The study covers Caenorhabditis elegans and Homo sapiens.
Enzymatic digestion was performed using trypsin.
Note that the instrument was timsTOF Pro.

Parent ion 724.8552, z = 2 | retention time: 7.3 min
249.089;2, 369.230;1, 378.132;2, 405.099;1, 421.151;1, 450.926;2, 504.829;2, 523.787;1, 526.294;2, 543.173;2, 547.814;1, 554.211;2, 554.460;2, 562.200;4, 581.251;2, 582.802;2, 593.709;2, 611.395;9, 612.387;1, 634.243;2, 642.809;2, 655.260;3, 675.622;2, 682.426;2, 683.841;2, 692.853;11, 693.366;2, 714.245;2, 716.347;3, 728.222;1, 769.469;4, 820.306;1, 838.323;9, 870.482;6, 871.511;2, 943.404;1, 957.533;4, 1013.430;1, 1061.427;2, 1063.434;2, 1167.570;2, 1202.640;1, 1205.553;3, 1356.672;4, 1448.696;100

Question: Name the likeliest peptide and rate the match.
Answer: M(+15.99)TENSTSAPAAKPK [99%]

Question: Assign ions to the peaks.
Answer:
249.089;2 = b2, 369.230;1 = none, 378.132;2 = b3, 405.099;1 = none, 421.151;1 = none, 450.926;2 = none, 504.829;2 = none, 523.787;1 = none, 526.294;2 = none, 543.173;2 = none, 547.814;1 = none, 554.211;2 = none, 554.460;2 = none, 562.200;4 = none, 581.251;2 = none, 582.802;2 = none, 593.709;2 = none, 611.395;9 = y6, 612.387;1 = none, 634.243;2 = none, 642.809;2 = b13-H2O++, 655.260;3 = none, 675.622;2 = none, 682.426;2 = y7, 683.841;2 = none, 692.853;11 = precursor-CH4SO++, 693.366;2 = none, 714.245;2 = none, 716.347;3 = precursor-NH3++, 728.222;1 = none, 769.469;4 = y8, 820.306;1 = b8-H2O, 838.323;9 = b8, 870.482;6 = none, 871.511;2 = none, 943.404;1 = none, 957.533;4 = y10, 1013.430;1 = none, 1061.427;2 = none, 1063.434;2 = none, 1167.570;2 = none, 1202.640;1 = none, 1205.553;3 = b12, 1356.672;4 = none, 1448.696;100 = precursor

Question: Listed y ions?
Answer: y6, y7, y8 and y10.

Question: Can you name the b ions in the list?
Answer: b2, b3, b8 and b12.